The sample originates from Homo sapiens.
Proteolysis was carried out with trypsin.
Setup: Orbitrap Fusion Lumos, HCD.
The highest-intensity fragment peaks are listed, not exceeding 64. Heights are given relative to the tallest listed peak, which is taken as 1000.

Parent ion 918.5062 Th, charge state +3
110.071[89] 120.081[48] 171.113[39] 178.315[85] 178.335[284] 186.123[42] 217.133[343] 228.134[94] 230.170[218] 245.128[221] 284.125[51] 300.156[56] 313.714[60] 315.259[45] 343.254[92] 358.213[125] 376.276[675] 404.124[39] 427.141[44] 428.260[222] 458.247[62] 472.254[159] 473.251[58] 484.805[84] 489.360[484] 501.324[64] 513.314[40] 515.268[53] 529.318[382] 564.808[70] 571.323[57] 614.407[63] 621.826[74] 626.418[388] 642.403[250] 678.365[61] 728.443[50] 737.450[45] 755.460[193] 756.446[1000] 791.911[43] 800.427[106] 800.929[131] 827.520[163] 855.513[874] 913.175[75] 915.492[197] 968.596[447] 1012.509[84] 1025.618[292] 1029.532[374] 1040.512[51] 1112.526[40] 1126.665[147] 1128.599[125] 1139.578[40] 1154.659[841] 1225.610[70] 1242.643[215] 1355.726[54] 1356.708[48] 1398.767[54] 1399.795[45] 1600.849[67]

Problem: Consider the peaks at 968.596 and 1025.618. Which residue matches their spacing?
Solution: A gap of 57.022 fits glycine (G), residue mass 57.021.

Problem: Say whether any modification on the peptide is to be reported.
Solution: Yes. Modification entry: a TMT 6/10/11-plex tag on the N-terminus, carbamidomethylation on C16 and a TMT 6/10/11-plex tag on K20.

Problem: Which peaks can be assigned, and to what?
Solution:
  110.071 H immonium
  120.081 F immonium
  171.113 int IG
  217.133 int PF-CO
  228.134 int IN
  230.170 whole tag
  245.128 int PF
  284.125 int GEP
  300.156 int GEI
  313.714 y(3)++
  315.259 a(1)
  343.254 b(1)
  358.213 int PFL
  376.276 y(1)
  404.124 int NC(cam)E
  427.141 int C(cam)EH
  458.247 y(5)++
  472.254 int PFLN
  489.360 y(2)
  501.324 a(3)
  515.268 y(6)++
  529.318 b(3)
  564.808 y(7)++
  571.323 int PFLNV
  614.407 a(4)
  621.826 y(8)++
  626.418 y(3)
  642.403 b(4)
  678.365 y(9)++
  737.450 y(4)-H2O
  755.460 y(4)
  756.446 b(5)
  791.911 y(11)-NH3++
  800.427 y(11)++
  800.929 y(11)++ isotope
  827.520 a(6)
  855.513 b(6)
  915.492 y(5)
  968.596 b(7)
  1012.509 y(6)-NH3
  1025.618 b(8)
  1029.532 y(6)
  1126.665 a(9)
  1128.599 y(7)
  1154.659 b(9)
  1225.610 y(8)-NH3
  1242.643 y(8)
  1355.726 y(9)

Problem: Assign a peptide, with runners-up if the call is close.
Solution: (tmt)-LGEINVIGEPFLNVNC(cam)EHIK(tmt) [firm]